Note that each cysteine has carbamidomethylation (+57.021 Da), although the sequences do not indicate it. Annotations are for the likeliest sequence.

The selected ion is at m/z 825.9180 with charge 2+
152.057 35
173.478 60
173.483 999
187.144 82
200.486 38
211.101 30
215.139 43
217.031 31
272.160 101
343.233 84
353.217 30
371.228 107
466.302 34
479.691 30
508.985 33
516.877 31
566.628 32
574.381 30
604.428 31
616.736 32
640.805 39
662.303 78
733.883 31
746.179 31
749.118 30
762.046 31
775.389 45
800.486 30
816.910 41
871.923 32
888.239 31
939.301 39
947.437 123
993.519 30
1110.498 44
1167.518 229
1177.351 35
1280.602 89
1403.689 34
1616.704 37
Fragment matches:
mz,ion
187.144,a2
215.139,b2
272.160,b3
343.233,a4
353.217,b4-18
371.228,b4
466.302,b5-18
640.805,y12(2+)
662.303,y6
775.389,y7
816.910,parent-18(2+)
947.437,y9
1110.498,y10
1167.518,y11
1280.602,y12
Assignment: TLGVIGYGDIGQACAR, probability 0.99
Molecular formula: C70H115N21O23S | Calculated monoisotopic mass: 1649.8195 Da | Mass error: +1.2 ppm | Intensity explained: 39% | Backbone bonds with an ion: 8 of 15 | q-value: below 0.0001 | Organism: Chlamydomonas reinhardtii | Neutral mass: 1649.821 Da

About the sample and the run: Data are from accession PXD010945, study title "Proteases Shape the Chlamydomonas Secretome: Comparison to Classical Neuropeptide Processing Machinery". The sample comes from Chlamydomonas reinhardtii. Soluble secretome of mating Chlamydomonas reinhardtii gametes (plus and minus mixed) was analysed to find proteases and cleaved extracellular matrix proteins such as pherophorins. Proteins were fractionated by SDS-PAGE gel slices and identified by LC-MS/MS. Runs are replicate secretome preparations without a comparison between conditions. Recorded for this sample: material: soluble secretome of mating gametes; extract: SDS-PAGE gel slice, tryptic digest. Peptides were generated by digestion with trypsin. How were the spectra acquired? On Orbitrap Fusion, using HCD.